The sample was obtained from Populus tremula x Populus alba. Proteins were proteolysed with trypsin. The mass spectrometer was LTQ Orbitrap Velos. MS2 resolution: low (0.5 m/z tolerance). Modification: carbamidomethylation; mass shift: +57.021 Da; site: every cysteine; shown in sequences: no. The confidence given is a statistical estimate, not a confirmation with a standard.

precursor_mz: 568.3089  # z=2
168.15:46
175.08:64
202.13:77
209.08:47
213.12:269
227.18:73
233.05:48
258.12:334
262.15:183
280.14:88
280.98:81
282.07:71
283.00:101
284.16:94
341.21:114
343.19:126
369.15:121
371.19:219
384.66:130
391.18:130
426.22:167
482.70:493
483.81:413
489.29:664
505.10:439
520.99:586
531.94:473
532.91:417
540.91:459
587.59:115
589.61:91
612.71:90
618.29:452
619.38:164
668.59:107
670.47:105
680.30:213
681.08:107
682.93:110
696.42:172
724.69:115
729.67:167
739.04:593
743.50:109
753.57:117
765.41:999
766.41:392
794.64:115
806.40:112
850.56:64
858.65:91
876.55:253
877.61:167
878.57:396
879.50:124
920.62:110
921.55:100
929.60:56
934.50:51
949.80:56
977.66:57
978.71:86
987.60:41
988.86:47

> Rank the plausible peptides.
1. SAVLFNLESR: 0.99

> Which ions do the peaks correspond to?
765.41 [y6], 489.29 [y8^2], 618.29 [y5], 878.57 [y7], 766.41 [y6 isotope], 258.12 [b3], 371.19 [b4], 262.15 [y2], 619.38 [y5 isotope], 391.18 [y3], 343.19 [a4], 879.50 [y7 isotope], 175.08 [y1], 977.66 [y8]

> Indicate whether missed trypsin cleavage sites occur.
Missed sites: 0.

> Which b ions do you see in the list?
b3 and b4.

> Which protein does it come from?
Complex III subunit II (POPTR_001G191100, B9GH28, Populus trichocarpa), residues 425 to 434; the same sequence is also encoded elsewhere (other genes: 2).